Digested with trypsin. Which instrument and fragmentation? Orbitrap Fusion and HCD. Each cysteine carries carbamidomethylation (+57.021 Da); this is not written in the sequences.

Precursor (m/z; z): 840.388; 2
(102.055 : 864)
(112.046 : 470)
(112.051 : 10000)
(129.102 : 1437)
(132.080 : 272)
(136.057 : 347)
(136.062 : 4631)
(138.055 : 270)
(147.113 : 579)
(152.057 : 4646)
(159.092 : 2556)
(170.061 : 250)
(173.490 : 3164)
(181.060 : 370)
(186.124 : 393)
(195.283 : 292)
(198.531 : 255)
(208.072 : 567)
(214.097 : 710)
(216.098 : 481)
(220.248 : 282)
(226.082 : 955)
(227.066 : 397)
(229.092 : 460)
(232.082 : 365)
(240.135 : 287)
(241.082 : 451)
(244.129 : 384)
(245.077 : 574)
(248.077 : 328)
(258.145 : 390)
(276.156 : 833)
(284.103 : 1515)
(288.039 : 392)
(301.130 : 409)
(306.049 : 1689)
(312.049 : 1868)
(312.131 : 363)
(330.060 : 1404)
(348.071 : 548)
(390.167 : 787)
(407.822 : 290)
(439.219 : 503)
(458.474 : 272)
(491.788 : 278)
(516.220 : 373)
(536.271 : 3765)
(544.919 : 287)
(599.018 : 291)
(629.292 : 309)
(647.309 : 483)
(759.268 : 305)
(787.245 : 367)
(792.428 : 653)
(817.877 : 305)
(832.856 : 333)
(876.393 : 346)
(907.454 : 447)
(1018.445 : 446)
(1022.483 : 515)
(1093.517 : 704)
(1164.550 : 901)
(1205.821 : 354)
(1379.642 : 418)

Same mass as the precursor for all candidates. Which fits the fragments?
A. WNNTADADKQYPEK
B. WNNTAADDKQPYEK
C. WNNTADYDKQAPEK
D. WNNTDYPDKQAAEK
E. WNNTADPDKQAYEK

WNNTAADDKQPYEK, listed as B. Per candidate, the matched b and y ions number 10 for A, 12 for B, 7 for C, 6 for D and 8 for E.

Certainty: firm
Explained peaks: y(1) at 147.11; y(2) at 276.16; y(3) at 439.22; y(4) at 536.27; y(6) at 792.43; y(7) at 907.45; y(8) at 1022.48; y(9) at 1093.52; y(10) at 1164.55; y(12) at 1379.64; b(2) at 301.13; b(4) at 516.22; y(1)-H2O at 129.10; y(2)-H2O at 258.15; y(5)-NH3 at 647.31; b(2)-NH3 at 284.10; int TAA at 244.13; int PYE at 390.17; imm E at 102.06; imm W at 159.09